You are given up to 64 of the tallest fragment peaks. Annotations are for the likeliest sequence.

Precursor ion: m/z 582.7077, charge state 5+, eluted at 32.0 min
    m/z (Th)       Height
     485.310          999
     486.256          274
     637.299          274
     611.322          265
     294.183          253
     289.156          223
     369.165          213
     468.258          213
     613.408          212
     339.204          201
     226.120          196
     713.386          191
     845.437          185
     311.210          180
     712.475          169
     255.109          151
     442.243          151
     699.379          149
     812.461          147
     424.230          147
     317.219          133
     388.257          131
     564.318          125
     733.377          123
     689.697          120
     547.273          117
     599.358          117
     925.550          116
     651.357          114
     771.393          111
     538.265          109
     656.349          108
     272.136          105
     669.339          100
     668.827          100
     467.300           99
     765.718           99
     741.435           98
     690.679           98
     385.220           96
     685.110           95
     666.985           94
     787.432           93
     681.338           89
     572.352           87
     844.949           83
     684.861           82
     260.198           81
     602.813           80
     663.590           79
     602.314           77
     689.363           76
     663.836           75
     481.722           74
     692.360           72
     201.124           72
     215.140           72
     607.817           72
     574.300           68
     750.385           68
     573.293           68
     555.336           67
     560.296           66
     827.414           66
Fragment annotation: none made
Sequence: unknown

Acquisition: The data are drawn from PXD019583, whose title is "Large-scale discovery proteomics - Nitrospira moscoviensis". The analysed material came from Nitrospira moscoviensis. Sample conditions: strain: M-1; genome: NZ_CP011801.1; material: cells; medium: NOB mineral salts medium with nitrite; setting: membrane bioreactor, steady state; extract: membrane protein fraction (DDM solubilised). The digesting enzyme was trypsin. Which instrument? Q Exactive.